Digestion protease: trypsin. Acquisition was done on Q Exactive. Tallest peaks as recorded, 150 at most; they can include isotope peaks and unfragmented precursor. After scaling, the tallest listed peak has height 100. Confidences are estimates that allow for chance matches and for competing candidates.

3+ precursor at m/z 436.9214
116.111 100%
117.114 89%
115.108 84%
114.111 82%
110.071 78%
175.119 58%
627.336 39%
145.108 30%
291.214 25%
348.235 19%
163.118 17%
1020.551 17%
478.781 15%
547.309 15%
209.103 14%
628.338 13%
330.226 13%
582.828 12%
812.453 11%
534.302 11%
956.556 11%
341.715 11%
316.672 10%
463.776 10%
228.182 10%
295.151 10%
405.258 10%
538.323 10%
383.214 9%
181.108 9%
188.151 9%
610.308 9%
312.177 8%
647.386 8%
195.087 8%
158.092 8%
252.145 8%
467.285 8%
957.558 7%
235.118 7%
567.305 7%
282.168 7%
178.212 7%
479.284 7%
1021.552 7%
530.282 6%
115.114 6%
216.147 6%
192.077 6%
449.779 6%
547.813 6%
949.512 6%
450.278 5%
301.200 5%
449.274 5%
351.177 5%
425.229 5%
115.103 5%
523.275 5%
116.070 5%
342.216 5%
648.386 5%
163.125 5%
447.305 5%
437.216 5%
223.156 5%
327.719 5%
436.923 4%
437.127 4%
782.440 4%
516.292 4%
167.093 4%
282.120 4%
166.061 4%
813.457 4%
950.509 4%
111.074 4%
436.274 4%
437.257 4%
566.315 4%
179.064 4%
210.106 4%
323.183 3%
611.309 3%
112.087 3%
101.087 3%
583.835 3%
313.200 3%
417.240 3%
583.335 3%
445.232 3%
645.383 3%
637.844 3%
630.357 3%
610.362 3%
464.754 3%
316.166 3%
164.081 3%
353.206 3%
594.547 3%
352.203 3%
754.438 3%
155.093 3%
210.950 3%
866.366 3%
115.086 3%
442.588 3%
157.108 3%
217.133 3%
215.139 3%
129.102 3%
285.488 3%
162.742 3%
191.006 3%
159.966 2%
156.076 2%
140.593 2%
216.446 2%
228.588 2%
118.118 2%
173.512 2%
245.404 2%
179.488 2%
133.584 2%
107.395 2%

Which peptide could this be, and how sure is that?
[+144.1021]-AHGK[+144.1021]PFAHR
Match confidence: confident

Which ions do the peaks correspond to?
110.07 (imm H) | 111.07 (imm H iso1) | 112.09 (imm R-NH3) | 114.11 (reporter) | 115.10 (reporter) | 115.11 (reporter) | 115.11 (reporter) | 116.11 (reporter) | 117.11 (reporter) | 118.12 (reporter iso1) | 145.11 (tag ion) | 157.11 (y1-H2O) | 158.09 (y1-NH3) | 175.12 (y1) | 188.15 (a1) | 216.15 (b1) | 295.15 (y2-NH3) | 312.18 (y2) | 316.17 (PFA internal) | 341.72 (b4(2+)) | 342.22 (b4(2+) iso1) | 353.21 (b2) | 383.21 (y3) | 436.92 (parent(3+)) | 437.26 (parent(3+) iso1) | 463.78 (b6(2+)) | 467.29 (HGK[+144.1021] internal) | 478.78 (y7(2+)) | 479.28 (y7(2+) iso1) | 530.28 (y4) | 547.31 (y8(2+)) | 547.81 (y8(2+) iso1) | 610.31 (y5-NH3) | 611.31 (y5-NH3 iso1) | 627.34 (y5) | 628.34 (y5 iso1) | 956.56 (y7) | 957.56 (y7 iso1)

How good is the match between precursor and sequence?
Theoretical m/z 436.9224; mass error -2.4 ppm.

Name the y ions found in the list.
y1, y2, y3, y4, y5, y7 and y8.

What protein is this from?
Delta-1-pyrroline-5-carboxylate synthase (Aldh18a1, Q9Z110), residues 56 to 64.

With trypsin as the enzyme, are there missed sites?
No missed sites.